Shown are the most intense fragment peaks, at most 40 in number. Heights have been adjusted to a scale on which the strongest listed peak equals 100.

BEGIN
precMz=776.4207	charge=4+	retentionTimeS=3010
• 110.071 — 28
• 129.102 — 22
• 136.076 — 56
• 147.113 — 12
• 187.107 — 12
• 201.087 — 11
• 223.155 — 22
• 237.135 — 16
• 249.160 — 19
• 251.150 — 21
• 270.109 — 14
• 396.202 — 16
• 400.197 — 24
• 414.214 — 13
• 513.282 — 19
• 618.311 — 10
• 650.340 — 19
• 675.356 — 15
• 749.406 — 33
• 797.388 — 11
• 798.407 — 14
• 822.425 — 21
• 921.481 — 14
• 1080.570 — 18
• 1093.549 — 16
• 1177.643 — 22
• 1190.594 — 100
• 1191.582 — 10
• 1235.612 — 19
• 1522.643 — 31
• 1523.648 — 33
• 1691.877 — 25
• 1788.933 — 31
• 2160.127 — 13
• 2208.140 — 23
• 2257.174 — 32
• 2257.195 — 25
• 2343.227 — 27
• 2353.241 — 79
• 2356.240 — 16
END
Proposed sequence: HIYVHVPPPEAPEDRPARPIAPPPPPQK (0.90)
Mass error: -0.8 ppm
Share of listed intensity explained: 40%
Cleavages seen: 9 of 27
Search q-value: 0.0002
Residues the ladder does not order: H1-I2, P9-A21, P22-Q27
Fragment assignments: 147.113 -> y1+, 2160.127 -> y20+, 1080.570 -> y20++, 2257.195 -> y21+, 1177.643 -> y22++, 251.150 -> b2+, 414.214 -> b3+, 513.282 -> b4+, 650.340 -> b5+, 749.406 -> b6+, 2343.227 -> b21+, 129.102 -> y1-H2O+, 396.202 -> b3-H2O+, 223.155 -> a2+, 400.197 -> int YVH, 110.071 -> Imm-H, 136.076 -> Imm-Y

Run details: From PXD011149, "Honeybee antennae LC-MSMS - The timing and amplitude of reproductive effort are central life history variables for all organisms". Sample source (organism): Apis mellifera. Proteins were subjected to digestion with trypsin. The instrument in this experiment was Q Exactive.